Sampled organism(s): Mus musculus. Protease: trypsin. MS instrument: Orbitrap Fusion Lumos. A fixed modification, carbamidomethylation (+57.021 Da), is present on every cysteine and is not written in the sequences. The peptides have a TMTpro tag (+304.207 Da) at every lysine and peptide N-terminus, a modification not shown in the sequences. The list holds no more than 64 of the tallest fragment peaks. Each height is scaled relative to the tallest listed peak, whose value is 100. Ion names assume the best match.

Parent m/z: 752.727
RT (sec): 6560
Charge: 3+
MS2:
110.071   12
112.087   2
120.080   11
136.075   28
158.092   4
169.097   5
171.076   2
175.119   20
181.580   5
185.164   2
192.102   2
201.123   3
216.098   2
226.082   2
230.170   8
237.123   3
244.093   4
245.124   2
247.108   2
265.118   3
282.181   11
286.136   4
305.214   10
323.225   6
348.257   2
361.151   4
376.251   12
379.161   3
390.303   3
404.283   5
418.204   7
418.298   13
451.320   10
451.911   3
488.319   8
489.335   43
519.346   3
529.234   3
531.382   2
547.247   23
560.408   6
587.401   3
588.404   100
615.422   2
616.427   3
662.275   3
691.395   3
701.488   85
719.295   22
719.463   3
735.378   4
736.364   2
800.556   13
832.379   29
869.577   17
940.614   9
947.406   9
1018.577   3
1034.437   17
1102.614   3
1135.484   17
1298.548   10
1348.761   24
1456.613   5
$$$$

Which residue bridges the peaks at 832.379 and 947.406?
They sit 115.027 apart, and that matches aspartate (D) (residue mass 115.027).

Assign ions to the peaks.
175.12,y1 +R
418.20,y3 +NE
547.25,y4 +E
662.28,y5 +D
719.30,y6 +G
832.38,y7 +L
947.41,y8 +D
1034.44,y9 +S
1135.48,y10 +T
1298.55,y11 +Y
1456.61,y13 +SA
376.25,b1 +A
489.34,b2 +L
588.40,b3 +V
701.49,b4 +L
800.56,b5 +V
158.09,y1-17
529.23,y4-18
265.12,y4-18^2
869.58,b6-18
940.61,b7-18
348.26,a1
560.41,a3
216.10,int EN-28
226.08,int EN-18
244.09,int EN
112.09,imm R-17
136.08,imm Y
305.21,cleaved tag

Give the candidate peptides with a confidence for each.
ALVLVSAYTSDLGDENER, high, 99%

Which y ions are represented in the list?
y1, y3, y4, y5, y6, y7, y8, y9, y10, y11 and y13.

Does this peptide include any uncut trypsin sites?
Count: 0.

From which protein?
Serine hydrolase RBBP9 (Rbbp9, O88851), residues 92 to 109.